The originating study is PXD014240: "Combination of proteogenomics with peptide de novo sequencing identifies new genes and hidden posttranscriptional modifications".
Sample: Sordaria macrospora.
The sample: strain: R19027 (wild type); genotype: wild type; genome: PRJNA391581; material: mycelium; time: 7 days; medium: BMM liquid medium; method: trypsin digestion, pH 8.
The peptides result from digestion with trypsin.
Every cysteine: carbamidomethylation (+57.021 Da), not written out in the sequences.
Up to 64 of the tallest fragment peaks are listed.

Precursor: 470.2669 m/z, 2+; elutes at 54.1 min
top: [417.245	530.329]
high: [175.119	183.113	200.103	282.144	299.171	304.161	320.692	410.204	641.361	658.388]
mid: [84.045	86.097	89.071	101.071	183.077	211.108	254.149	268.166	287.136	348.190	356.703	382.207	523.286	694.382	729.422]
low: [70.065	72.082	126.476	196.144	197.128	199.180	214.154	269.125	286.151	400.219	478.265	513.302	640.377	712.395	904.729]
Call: [Gln->pyro-Glu]-QVAQIIER
How sure: confident
Formula: C41H70N12O13; Calculated mass: 938.5185 Da; Precursor error: +0.8 ppm; Explained intensity: 90%; Backbone bonds with an ion: 6 of 7; Taxon: Sordaria macrospora; Measured neutral mass: 938.519 Da
Fragment matches: 530.329 (y4), 417.245 (y3), 200.103 (int. AQ), 304.161 (y2), 175.119 (y1), 641.361 (y5-NH3), 282.144 (b3), 183.113 (a2), 299.171 (int. VAQ), 410.204 (b4), 320.692 (y5-H2O++), 658.388 (y5), 101.071 (immonium Q), 729.422 (y6), 86.097 (immonium L/I), 254.149 (a3), 356.703 (y6-NH3++), 84.045 (a1), 211.108 (b2), 287.136 (y2-NH3), 382.207 (a4), 523.286 (b5), 72.082 (immonium V), 400.219 (y3-NH3), 640.377 (y5-H2O), 712.395 (y6-NH3), 286.151 (y2-H2O), 513.302 (y4-NH3)